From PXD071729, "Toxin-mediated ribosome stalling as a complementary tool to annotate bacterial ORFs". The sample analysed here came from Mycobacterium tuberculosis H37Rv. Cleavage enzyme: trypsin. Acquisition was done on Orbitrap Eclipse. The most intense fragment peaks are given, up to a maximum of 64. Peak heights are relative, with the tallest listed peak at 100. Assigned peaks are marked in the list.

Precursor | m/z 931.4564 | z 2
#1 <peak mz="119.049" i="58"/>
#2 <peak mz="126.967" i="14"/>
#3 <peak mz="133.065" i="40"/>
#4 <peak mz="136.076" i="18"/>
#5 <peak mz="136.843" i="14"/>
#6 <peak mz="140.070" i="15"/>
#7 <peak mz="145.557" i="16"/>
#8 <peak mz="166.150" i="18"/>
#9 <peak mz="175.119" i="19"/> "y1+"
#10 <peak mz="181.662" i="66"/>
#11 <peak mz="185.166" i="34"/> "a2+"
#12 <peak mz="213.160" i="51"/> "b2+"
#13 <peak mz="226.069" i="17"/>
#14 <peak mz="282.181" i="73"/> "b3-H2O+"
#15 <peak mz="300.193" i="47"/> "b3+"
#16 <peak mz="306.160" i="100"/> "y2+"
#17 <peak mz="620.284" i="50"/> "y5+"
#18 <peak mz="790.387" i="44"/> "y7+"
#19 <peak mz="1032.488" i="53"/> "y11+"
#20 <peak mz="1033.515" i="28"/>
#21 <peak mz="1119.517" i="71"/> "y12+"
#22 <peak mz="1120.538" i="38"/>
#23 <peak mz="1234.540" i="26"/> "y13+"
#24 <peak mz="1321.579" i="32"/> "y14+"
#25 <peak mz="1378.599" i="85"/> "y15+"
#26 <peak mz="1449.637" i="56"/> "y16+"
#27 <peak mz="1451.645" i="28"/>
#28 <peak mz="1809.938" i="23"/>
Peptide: VLSIAGSDSGGGAGIQADMR [high, 99%]
PTMs: none | Chemical formula: C75H128N24O29S | Theoretical neutral mass: 1860.9000 Da | Precursor mass error: -0.9 ppm | Intensity explained: 65% | Protein match: Hydroxymethylpyrimidine/phosphomethylpyrimidine kinase (thiD, P9WG77) | Protein's organism: Mycobacterium tuberculosis | Neutral mass: 1860.898 Da